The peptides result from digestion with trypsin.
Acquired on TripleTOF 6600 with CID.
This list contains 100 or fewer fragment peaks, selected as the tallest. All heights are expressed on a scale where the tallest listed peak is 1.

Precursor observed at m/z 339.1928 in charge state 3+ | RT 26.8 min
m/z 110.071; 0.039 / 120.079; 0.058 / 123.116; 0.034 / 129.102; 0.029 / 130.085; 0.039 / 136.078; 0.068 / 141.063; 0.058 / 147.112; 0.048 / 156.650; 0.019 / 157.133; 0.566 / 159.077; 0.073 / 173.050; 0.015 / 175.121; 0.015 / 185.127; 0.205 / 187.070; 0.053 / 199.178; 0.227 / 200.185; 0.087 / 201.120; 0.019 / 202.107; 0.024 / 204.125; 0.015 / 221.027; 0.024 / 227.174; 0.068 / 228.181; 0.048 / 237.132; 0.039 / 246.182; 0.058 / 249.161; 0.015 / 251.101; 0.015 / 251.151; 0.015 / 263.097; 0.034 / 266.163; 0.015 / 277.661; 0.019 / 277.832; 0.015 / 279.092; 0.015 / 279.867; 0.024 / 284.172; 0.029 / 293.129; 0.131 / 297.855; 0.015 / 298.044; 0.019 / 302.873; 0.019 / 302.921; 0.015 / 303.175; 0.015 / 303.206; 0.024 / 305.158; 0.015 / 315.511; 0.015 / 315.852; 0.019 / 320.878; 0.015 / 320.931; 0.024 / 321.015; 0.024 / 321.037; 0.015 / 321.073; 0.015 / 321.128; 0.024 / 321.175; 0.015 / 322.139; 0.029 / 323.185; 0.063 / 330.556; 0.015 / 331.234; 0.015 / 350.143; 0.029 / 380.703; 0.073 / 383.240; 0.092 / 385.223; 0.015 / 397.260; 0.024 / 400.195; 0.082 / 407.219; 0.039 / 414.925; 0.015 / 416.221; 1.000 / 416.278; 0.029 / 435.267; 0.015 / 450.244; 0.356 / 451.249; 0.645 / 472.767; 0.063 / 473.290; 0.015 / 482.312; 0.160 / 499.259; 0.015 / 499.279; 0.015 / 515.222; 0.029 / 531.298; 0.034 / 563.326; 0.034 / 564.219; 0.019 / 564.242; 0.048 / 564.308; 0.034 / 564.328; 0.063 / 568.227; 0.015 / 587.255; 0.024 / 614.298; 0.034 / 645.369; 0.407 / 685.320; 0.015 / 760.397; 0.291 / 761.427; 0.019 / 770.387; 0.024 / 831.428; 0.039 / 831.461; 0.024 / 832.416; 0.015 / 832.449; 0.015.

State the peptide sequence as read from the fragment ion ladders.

With m/z 339.1928 and charge 3+, the precursor has a neutral mass of 1014.557 Da.

y series | from C-terminus | start H2O + H+ (19.018):
y1 147.112: +128.094 = K
y2 246.182: +99.070 = V
y3 383.240: +137.058 = H
y4 482.312: +99.072 = V
y5 645.369: +163.057 = Y
y6 760.397: +115.028 = D
y7 831.428: +71.031 = A
Intact peptide (MH+) less the final y ion: 184.14 = perhaps A + L/I (order unknown)

b series, reading in from the N-terminus, initial value a proton (1.007):
b2 185.127: +184.120 = perhaps A + L/I (order unknown)
b? 770.387: +585.260 = a gap, not read here
The gap from the last b ion to the whole peptide (MH+, less water) is 227.17, which corresponds to perhaps K + V (order unknown)

These steps get as far as {184.120}ADYVHVK, leaving the gaps open.

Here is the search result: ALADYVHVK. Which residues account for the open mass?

Gap 184.120 -> AL (184.121)
Calculated mass 1014.550 Da; observed 1014.557 Da.

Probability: 0.99
Explained peaks:
- y1, 147.112
- y2, 246.182
- y3, 383.240
- y4, 482.312
- y5, 645.369
- y5 2+, 323.185
- y6, 760.397
- y6 2+, 380.703
- y7, 831.428
- y7 2+, 416.221
- y8 2+, 472.767
- y8 3+, 315.511
- b2, 185.127
- b7, 770.387
- y1-H2O, 129.102
- y1-NH3, 130.085
- y7-H2O 2+, 407.219
- a2, 157.133
- internal-AD-CO, 159.077
- internal-AD, 187.070
- internal-VH, 237.132
- internal-YVH, 400.195
- internal-DYVH, 515.222
- imm H, 110.071
- imm Y, 136.078